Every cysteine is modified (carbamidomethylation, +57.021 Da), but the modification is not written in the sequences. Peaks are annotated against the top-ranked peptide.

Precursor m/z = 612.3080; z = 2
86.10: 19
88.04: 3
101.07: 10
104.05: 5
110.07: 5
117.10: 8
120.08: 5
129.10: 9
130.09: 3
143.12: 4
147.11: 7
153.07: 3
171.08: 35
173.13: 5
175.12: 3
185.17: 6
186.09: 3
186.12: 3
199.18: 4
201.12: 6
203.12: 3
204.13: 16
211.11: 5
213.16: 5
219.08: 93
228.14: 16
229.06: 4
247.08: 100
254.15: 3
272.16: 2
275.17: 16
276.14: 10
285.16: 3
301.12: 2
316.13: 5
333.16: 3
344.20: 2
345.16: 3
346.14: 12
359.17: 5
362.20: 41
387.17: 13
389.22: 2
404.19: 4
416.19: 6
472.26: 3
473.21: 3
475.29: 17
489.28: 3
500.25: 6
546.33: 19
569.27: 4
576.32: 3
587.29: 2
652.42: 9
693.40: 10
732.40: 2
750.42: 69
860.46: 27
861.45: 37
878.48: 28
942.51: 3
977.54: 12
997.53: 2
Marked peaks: 147.11 is y1+; 204.13 is y2+; 275.17 is y3+; 362.20 is y4+; 475.29 is y5+; 546.33 is y6+; 693.40 is y7+; 750.42 is y8+; 878.48 is y9+; 977.54 is y10+; 489.28 is y10++; 247.08 is b2+; 346.14 is b3+; 129.10 is y1-H2O+; 130.09 is y1-NH3+; 186.12 is y2-H2O+; 344.20 is y4-H2O+; 860.46 is y9-H2O+; 861.45 is y9-NH3+; 229.06 is b2-H2O+; 88.04 is a1+; 219.08 is a2+; 173.13 is internal-LS-CO; 186.09 is internal-QG; 201.12 is internal-LS; 228.14 is internal-VQ; 254.15 is internal-ALS-H2O; 272.16 is internal-ALS; 276.14 is internal-GFA; 285.16 is internal-VQG; 333.16 is internal-QGF; 359.17 is internal-MVQ; 389.22 is internal-GFAL; 404.19 is internal-QGFA; 86.10 is L/I immonium; 101.07 is Q immonium; 104.05 is M immonium; 120.08 is F immonium
What it could be:
- DMVQGFALSAGK (secure)
Modified residues: none; Molecular formula: C53H86N14O17S; Calculated monoisotopic mass: 1222.6016 Da; Error: -0.1 ppm; Share of listed intensity explained: 81%; Bonds covered: 10 of 11; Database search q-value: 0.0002; Precursor neutral mass: 1222.601 Da; Order taken from the database: D1-M2

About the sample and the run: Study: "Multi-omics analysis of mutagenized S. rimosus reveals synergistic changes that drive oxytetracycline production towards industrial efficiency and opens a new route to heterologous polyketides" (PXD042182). Organism(s): Streptomyces rimosus subsp. rimosus. Recorded for this sample: material: cells. The protease here was trypsin. The instrument used was Q Exactive HF. The software merged each recognised isotope cluster into one peak at charge 1.